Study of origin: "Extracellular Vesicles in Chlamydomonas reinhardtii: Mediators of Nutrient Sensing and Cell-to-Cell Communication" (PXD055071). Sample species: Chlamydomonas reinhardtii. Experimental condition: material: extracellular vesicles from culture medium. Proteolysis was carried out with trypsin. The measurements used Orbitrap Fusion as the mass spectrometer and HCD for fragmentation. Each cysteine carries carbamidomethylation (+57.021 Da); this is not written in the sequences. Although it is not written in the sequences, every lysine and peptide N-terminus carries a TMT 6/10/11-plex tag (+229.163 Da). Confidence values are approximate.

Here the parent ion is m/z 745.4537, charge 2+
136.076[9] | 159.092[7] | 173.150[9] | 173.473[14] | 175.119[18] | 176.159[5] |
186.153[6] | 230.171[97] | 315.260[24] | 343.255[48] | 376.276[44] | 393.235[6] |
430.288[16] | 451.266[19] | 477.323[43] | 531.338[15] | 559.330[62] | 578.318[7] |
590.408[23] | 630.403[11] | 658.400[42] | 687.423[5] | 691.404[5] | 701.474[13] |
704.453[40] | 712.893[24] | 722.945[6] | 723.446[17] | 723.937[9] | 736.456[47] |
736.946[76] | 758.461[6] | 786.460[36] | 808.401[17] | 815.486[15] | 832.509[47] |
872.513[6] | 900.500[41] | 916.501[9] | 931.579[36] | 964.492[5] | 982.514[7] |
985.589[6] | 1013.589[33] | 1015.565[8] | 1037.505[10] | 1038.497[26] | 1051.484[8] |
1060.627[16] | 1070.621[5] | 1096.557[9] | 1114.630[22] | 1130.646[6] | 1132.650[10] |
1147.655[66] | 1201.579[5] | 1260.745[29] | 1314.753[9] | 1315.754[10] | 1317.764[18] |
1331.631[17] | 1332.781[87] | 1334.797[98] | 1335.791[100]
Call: LSEVQNLTK
Posterior probability: 0.99
PTMs: only the fixed ones | Monoisotopic mass: 1488.8917 Da | Precursor error: +0.7 ppm | Explained intensity: 58% | Bonds covered: 8 of 8 | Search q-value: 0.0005 | Neutral mass: 1488.893 Da | Order not fixed by the main ion series: none
Fragment annotation:
136.076[9] ? | 159.092[7] ? | 173.150[9] ? | 173.473[14] ? | 175.119[18] ? | 176.159[5] ? |
186.153[6] ? | 230.171[97] cleaved tag | 315.260[24] a1 | 343.255[48] b1 | 376.276[44] y1 | 393.235[6] ? |
430.288[16] b2 | 451.266[19] ? | 477.323[43] y2 | 531.338[15] a3 | 559.330[62] b3 | 578.318[7] ? |
590.408[23] y3 | 630.403[11] a4 | 658.400[42] b4 | 687.423[5] y4-NH3 | 691.404[5] ? | 701.474[13] ? |
704.453[40] y4 | 712.893[24] ? | 722.945[6] ? | 723.446[17] ? | 723.937[9] ? | 736.456[47] precursor-H2O^2 |
736.946[76] precursor-NH3^2 | 758.461[6] a5 | 786.460[36] b5 | 808.401[17] ? | 815.486[15] y5-NH3 | 832.509[47] y5 |
872.513[6] ? | 900.500[41] b6 | 916.501[9] ? | 931.579[36] y6 | 964.492[5] ? | 982.514[7] ? |
985.589[6] a7 | 1013.589[33] b7 | 1015.565[8] ? | 1037.505[10] ? | 1038.497[26] ? | 1051.484[8] ? |
1060.627[16] y7 | 1070.621[5] ? | 1096.557[9] ? | 1114.630[22] b8 | 1130.646[6] ? | 1132.650[10] ? |
1147.655[66] y8 | 1201.579[5] ? | 1260.745[29] ? | 1314.753[9] ? | 1315.754[10] ? | 1317.764[18] ? |
1331.631[17] ? | 1332.781[87] ? | 1334.797[98] ? | 1335.791[100] ?